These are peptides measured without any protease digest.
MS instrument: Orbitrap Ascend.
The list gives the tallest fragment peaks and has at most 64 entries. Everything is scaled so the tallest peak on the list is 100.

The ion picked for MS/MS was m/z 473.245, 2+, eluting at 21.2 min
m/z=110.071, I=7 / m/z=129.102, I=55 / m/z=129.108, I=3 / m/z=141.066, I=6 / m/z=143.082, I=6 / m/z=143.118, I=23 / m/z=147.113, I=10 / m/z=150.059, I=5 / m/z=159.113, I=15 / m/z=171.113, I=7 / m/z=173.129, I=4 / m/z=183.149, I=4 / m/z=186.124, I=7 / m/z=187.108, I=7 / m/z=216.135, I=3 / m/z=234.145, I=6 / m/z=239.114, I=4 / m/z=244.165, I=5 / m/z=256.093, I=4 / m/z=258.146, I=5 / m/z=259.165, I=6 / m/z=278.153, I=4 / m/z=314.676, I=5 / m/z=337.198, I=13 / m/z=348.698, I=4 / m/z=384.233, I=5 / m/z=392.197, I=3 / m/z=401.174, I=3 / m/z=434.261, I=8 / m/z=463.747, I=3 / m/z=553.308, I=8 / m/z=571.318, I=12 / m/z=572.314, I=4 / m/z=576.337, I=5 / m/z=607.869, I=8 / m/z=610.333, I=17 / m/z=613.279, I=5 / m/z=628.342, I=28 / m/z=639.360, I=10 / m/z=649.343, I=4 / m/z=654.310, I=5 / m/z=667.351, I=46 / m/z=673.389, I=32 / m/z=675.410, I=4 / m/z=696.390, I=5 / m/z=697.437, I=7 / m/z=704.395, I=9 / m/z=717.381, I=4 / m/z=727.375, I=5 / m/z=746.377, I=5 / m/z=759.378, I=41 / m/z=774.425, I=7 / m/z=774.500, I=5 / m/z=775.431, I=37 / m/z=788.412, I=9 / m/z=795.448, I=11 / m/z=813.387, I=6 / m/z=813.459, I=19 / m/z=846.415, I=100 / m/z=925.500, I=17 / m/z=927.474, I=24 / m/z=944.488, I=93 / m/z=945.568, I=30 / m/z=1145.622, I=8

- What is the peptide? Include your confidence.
  VSMGHSISK
Conf.: 99%
Not ruled out: none

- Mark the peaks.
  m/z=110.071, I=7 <immonium H> / m/z=129.102, I=55 <y1-H2O> / m/z=129.108, I=3 <?> / m/z=141.066, I=6 <?> / m/z=143.082, I=6 <?> / m/z=143.118, I=23 <?> / m/z=147.113, I=10 <y1> / m/z=150.059, I=5 <?> / m/z=159.113, I=15 <a2> / m/z=171.113, I=7 <?> / m/z=173.129, I=4 <?> / m/z=183.149, I=4 <?> / m/z=186.124, I=7 <?> / m/z=187.108, I=7 <b2> / m/z=216.135, I=3 <y2-H2O> / m/z=234.145, I=6 <y2> / m/z=239.114, I=4 <?> / m/z=244.165, I=5 <?> / m/z=256.093, I=4 <?> / m/z=258.146, I=5 <?> / m/z=259.165, I=6 <?> / m/z=278.153, I=4 <?> / m/z=314.676, I=5 <y6++> / m/z=337.198, I=13 <?> / m/z=348.698, I=4 <?> / m/z=384.233, I=5 <?> / m/z=392.197, I=3 <?> / m/z=401.174, I=3 <?> / m/z=434.261, I=8 <y4> / m/z=463.747, I=3 <?> / m/z=553.308, I=8 <y5-H2O> / m/z=571.318, I=12 <y5> / m/z=572.314, I=4 <?> / m/z=576.337, I=5 <?> / m/z=607.869, I=8 <?> / m/z=610.333, I=17 <y6-H2O> / m/z=613.279, I=5 <?> / m/z=628.342, I=28 <y6> / m/z=639.360, I=10 <?> / m/z=649.343, I=4 <?> / m/z=654.310, I=5 <?> / m/z=667.351, I=46 <?> / m/z=673.389, I=32 <?> / m/z=675.410, I=4 <?> / m/z=696.390, I=5 <?> / m/z=697.437, I=7 <?> / m/z=704.395, I=9 <?> / m/z=717.381, I=4 <?> / m/z=727.375, I=5 <?> / m/z=746.377, I=5 <?> / m/z=759.378, I=41 <y7> / m/z=774.425, I=7 <?> / m/z=774.500, I=5 <?> / m/z=775.431, I=37 <?> / m/z=788.412, I=9 <?> / m/z=795.448, I=11 <?> / m/z=813.387, I=6 <?> / m/z=813.459, I=19 <?> / m/z=846.415, I=100 <y8> / m/z=925.500, I=17 <?> / m/z=927.474, I=24 <?> / m/z=944.488, I=93 <?> / m/z=945.568, I=30 <?> / m/z=1145.622, I=8 <?>

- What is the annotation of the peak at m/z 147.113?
  m/z 147.113 is identified as y1, representing the last residue (K), charge 1+.